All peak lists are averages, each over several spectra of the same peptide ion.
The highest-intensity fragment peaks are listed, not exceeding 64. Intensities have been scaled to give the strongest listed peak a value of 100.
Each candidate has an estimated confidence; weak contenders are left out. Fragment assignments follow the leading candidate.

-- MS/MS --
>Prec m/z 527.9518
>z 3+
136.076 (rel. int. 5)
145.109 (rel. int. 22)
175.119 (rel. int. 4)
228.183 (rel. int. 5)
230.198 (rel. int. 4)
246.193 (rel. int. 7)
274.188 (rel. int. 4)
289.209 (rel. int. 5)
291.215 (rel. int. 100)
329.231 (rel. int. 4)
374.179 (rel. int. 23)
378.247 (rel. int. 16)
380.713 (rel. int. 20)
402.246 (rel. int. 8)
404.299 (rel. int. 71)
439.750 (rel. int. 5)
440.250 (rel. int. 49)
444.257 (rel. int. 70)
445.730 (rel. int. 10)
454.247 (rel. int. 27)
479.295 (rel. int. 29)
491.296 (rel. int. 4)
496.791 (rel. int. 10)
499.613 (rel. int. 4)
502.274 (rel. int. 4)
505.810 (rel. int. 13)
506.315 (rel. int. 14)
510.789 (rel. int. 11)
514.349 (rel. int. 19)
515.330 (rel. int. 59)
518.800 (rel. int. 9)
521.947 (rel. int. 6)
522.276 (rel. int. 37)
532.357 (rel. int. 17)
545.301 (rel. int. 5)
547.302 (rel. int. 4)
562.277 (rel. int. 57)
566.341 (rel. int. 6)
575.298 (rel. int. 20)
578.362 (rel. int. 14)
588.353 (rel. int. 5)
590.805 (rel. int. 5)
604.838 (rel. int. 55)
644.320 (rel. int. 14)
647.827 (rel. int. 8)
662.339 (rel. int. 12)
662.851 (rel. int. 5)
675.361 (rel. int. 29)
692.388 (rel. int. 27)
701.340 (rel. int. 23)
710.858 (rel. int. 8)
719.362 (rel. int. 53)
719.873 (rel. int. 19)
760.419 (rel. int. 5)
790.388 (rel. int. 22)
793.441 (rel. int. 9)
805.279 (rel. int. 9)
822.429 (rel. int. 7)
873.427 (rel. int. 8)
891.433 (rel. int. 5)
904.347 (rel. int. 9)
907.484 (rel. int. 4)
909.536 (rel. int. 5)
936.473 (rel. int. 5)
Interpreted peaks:
- whole tag, 145.11
- y1+, 175.12
- b2+, 374.18
- b4++, 380.71
- y3+, 402.25
- b5-NH3++, 445.73
- b5++, 454.25
- b6-NH3++, 502.27
- b6++, 510.79
- p-H2O+++, 521.95
- p-NH3+++, 522.28
- y4+, 562.28
- b7++, 590.81
- y8++, 604.84
- b8++, 647.83
- y5+, 675.36
- b4+, 760.42
- y6+, 822.43
- b5+, 907.48
- y7+, 936.47
Sequence: [iTRAQ4plex]-NDK[iTRAQ4plex]NFIC[Carbamidomethyl]NIR 99%
Intensity explained: 30%

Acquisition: Sample species: Plasmodium falciparum. Which fragmentation method? HCD.